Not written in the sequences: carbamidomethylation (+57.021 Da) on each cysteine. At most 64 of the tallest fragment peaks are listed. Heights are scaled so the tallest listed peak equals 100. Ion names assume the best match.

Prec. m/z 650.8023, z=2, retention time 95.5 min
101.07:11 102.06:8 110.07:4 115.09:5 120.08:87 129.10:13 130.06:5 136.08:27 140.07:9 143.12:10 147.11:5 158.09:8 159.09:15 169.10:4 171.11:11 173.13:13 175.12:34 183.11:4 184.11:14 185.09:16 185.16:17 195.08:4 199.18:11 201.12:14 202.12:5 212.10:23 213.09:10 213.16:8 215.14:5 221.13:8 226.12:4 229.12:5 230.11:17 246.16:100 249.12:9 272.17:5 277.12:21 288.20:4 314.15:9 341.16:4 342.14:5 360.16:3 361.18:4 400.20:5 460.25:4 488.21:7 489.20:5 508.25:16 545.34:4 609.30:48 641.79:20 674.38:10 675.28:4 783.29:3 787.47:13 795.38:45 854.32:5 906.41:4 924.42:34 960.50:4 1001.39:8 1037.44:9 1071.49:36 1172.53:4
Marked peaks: {"y1": 175.12, "y2": 246.16, "y3": 361.18, "y4": 508.25, "y5": 609.30, "y6": 795.38, "y7": 924.42, "y8": 1071.49, "y9": 1172.53, "b2": 230.11, "y1-NH3": 158.09, "y7-H2O": 906.41, "b2-H2O": 212.10, "b2-NH3": 213.09, "b3-NH3": 360.16, "b4-H2O": 488.21, "b4-NH3": 489.20, "b5-NH3": 675.28, "b8-H2O": 1037.44, "a1": 101.07, "a2": 202.12, "prec-H2O++": 641.79, "int. TF-CO": 221.13, "int. TF": 249.12, "int. FE": 277.12, "immonium E": 102.06, "immonium F": 120.08, "immonium W": 159.09}
Peptide: QTFEWTFDAR
Confidence: firm, 99%
Mods: none; Mass error: +1.3 ppm; Backbone bonds with an ion: 9 of 9; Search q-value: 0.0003; Precursor neutral mass: 1299.590 Da; Residues whose order the peaks leave open: none

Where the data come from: Proteolysis: trypsin. Instrument of acquisition: Q Exactive HF.